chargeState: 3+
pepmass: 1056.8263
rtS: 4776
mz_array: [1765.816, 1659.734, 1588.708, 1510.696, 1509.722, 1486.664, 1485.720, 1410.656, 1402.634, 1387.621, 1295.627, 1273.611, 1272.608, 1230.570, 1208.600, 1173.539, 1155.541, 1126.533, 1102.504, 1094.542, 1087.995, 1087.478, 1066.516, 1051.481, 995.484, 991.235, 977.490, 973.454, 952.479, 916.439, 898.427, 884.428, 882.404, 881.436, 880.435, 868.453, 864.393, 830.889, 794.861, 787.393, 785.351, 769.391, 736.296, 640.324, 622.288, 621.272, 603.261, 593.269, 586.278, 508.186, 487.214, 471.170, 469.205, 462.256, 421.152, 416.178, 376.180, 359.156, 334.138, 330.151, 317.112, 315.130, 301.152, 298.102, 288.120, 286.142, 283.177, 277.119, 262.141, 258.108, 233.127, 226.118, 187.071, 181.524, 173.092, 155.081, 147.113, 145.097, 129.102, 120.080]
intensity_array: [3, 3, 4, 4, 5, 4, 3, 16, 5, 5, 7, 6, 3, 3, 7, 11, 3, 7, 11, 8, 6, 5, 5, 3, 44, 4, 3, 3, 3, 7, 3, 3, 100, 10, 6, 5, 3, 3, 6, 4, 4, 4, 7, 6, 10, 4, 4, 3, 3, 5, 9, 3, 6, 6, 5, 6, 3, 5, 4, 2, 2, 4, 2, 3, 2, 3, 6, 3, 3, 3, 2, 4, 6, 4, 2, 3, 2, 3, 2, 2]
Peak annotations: y1+ +K = 147.11 | y2+ +D = 262.14 | y4+ +SI = 462.26 | y5+ +C[Carbamidomethyl] = 622.29 | y6+ +Y = 785.35 | y7+ +P = 882.40 | y8+ +L = 995.48 | y9+ +V = 1094.54 | y10+ +N = 1208.60 | y11+ +S = 1295.63 | y12+ +D = 1410.66 | y13+ +V = 1509.72 | b2+ +AT = 173.09 | b4+ +AD = 359.16 | b5+ +Q = 487.21 | b8+ +PGK = 769.39 | b9+ +V = 868.45 | b11+ +EE = 1126.53 | b12+ +F = 1273.61 | b13+ +E = 1402.63 | b15+ +GE = 1588.71 | b15++ = 794.86 | b16+ +A = 1659.73 | y1-H2O+ = 129.10 | y7-H2O+ = 864.39 | b2-H2O+ = 155.08 | b3-H2O+ = 226.12 | b5-H2O+ = 469.21 | a2+ = 145.10 | internal-AD = 187.07 | internal-GEA = 258.11 | internal-EF = 277.12 | internal-PGK = 283.18 | internal-AVD = 286.14 | internal-TAD = 288.12 | internal-SNV = 301.15 | internal-ADQ = 315.13 | internal-FEG = 334.14 | internal-TADQ = 416.18 | internal-PYC[Carbamidomethyl] = 421.15 | internal-PYC[Carbamidomethyl]S = 508.19 | internal-PYC[Carbamidomethyl]SI = 621.27 | internal-PYC[Carbamidomethyl]SID = 736.30 | imm(F) = 120.08
Best candidate: ATADQPGKVEEFEGEAVDSNVLPYC[Carbamidomethyl]SIDK
Estimated probability: 0.99
Elemental formula: C136H210N34O51S; Calculated monoisotopic mass: 3167.4605 Da; Intensity explained: 69%; Bond coverage: 21 of 28; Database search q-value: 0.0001; Measured neutral mass: 3167.457 Da; Order not shown by the fragments: A1-T2, A3-D4, P6-K8, G14-E15, S26-I27

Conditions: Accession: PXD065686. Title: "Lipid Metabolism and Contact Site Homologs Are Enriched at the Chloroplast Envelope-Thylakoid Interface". Biological source: Lathyrus oleraceus. Cleavage enzyme: trypsin. Analysis was carried out on Orbitrap Eclipse.